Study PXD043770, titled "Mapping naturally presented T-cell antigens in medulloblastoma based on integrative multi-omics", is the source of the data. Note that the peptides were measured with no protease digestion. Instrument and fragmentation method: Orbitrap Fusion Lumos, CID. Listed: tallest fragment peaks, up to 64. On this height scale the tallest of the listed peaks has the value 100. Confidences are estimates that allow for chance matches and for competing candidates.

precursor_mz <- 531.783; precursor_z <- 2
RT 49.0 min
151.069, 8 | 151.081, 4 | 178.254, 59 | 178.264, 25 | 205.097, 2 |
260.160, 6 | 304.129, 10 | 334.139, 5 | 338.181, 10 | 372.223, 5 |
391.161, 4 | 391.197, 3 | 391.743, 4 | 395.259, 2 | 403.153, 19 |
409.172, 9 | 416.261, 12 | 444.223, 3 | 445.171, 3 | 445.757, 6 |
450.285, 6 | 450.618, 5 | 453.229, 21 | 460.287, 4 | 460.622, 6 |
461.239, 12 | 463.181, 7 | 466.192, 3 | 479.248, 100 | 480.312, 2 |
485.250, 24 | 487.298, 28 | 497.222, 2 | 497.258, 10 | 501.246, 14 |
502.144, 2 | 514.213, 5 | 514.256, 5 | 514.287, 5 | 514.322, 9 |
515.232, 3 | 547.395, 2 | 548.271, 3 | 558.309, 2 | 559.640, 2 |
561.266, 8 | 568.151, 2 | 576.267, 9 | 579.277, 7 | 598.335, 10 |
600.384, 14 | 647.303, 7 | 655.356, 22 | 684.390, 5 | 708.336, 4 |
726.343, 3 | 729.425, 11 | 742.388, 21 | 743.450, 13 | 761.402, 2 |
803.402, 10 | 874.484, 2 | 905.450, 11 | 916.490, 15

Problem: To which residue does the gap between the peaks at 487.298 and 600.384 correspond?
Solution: Peak-to-peak difference 113.086; matches leucine or isoleucine (L/I), residue mass 113.084.

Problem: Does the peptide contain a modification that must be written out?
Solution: The answer is no.

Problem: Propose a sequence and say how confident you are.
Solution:
- FGEEIARLQ, 99%

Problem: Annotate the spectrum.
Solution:
* 205.097 = b2
* 260.160 = y2
* 334.139 = b3
* 416.261 = y3
* 445.171 = b4-H2O
* 463.181 = b4
* 487.298 = y4
* 548.271 = a5
* 576.267 = b5
* 600.384 = y5
* 647.303 = b6
* 729.425 = y6
* 803.402 = b7
* 916.490 = b8